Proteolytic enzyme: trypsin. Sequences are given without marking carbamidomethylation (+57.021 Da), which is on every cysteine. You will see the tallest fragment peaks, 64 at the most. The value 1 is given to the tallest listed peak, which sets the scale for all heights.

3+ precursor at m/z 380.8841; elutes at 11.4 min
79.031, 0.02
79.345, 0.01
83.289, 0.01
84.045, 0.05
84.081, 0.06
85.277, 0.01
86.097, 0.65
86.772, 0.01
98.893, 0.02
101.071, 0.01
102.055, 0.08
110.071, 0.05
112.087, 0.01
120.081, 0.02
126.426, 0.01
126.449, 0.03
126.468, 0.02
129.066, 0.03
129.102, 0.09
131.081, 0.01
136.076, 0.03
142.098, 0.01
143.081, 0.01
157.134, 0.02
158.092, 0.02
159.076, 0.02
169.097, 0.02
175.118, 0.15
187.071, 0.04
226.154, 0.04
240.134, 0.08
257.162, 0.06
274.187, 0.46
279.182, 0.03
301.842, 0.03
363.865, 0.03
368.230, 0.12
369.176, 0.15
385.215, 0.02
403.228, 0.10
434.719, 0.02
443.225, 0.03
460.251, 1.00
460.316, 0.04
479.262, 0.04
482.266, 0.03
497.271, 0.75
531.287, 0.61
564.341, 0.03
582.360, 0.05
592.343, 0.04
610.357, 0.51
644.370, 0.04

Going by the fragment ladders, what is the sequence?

Precursor: m/z 380.8841; charge: 3+; neutral mass: 1139.630 Da.

Reading the y ions from the C-terminus, with water plus a proton (19.018) as the start:
y1 175.118: +156.100 = R
y2 274.187: +99.069 = V
y3 403.228: +129.041 = E
y4 460.251: +57.023 = G
y5 531.287: +71.036 = A
y6 644.370: +113.083 = L/I
From the final y ion to the full peptide (MH+): 496.27 = unidentified residues

Series: b; read from: N-terminus; start: a proton (1.007):
b2 226.154: +225.147 = a gap consistent with K + P
b4 368.230: +142.076 = possibly A + A
b5 497.271: +129.041 = E
b6 610.357: +113.086 = L/I

That gives [225.147][142.076]ELAGEVR; these steps do not settle the rest. L = Leu or Ile.

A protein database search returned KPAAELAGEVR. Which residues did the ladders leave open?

- KP: calculated 225.148, observed 225.147
- AA: calculated 142.074, observed 142.076
Peptide mass: 1139.630 Da (calculated).

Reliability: 0.99
Peak assignments: imm(E-18) = 84.045, imm(K-17) = 84.081, imm(L/I) = 86.097, int. AG-28 = 101.071, imm(E) = 102.055, imm(R-17) = 112.087, int. AG = 129.066, int. AA = 143.081, y1-17 = 158.092, int. GE-28 = 159.076, int. PA = 169.097, y1 = 175.118, int. GE = 187.071, b2 = 226.154, b5-18(2+) = 240.134, y2-17 = 257.162, y2 = 274.187, b3-18 = 279.182, b4 = 368.230, int. PAAE = 369.176, y3-18 = 385.215, y3 = 403.228, y4-17 = 443.225, y4 = 460.251, b5-18 = 479.262, b5 = 497.271, y5 = 531.287, a6 = 582.360, b6-18 = 592.343, b6 = 610.357, y6 = 644.370